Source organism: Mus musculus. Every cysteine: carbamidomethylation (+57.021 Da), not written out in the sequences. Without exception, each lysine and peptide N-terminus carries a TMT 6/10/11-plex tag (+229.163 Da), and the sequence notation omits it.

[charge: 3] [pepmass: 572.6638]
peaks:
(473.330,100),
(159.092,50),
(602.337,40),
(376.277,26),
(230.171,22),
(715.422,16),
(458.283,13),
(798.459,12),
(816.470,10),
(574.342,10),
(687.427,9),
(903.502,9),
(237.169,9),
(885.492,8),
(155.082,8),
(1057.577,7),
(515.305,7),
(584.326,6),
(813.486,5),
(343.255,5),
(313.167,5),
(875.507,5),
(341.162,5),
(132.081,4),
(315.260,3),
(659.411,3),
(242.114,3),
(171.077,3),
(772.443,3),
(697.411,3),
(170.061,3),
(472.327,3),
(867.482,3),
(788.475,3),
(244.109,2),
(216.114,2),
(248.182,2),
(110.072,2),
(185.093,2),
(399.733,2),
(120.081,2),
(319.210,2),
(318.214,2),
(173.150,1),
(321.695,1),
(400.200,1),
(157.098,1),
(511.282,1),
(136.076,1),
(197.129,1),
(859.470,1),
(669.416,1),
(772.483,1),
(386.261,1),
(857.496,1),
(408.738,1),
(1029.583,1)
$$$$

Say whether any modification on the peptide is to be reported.
Reportable modification: yes; deamidation on N2.

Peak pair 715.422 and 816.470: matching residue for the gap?
Delta = 101.048; match: threonine (T) (residue mass 101.048).

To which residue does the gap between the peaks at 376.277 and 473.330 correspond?
It works out to 97.053, which fits proline (P) (residue mass 97.053).

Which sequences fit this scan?
LN[Deamidated]GSITSPGWPK (99%)

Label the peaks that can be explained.
- 376.28: y1
- 473.33: y2
- 237.17: y2^2
- 659.41: y3
- 813.49: y5
- 343.26: b1
- 458.28: b2
- 515.31: b3
- 602.34: b4
- 715.42: b5
- 816.47: b6
- 903.50: b7
- 1057.58: b9
- 321.70: y3-17^2
- 584.33: b4-18
- 697.41: b5-18
- 798.46: b6-18
- 885.49: b7-18
- 315.26: a1
- 574.34: a4
- 687.43: a5
- 788.48: a6
- 875.51: a7
- 1029.58: a9
- 155.08: int(PG)
- 157.10: int(SP-28)
- 185.09: int(SP)
- 216.11: int(GW-28)
- 242.11: int(SPG)
- 244.11: int(GW)
- 341.16: int(PGW)
- 159.09: Imm-W
- 230.17: tag ion

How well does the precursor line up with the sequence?
The calculated value is m/z 572.6626, and the resulting error is +2.1 ppm.

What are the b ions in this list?
b1, b2, b3, b4, b5, b6, b7 and b9.

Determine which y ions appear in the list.
y1, y2, y3 and y5.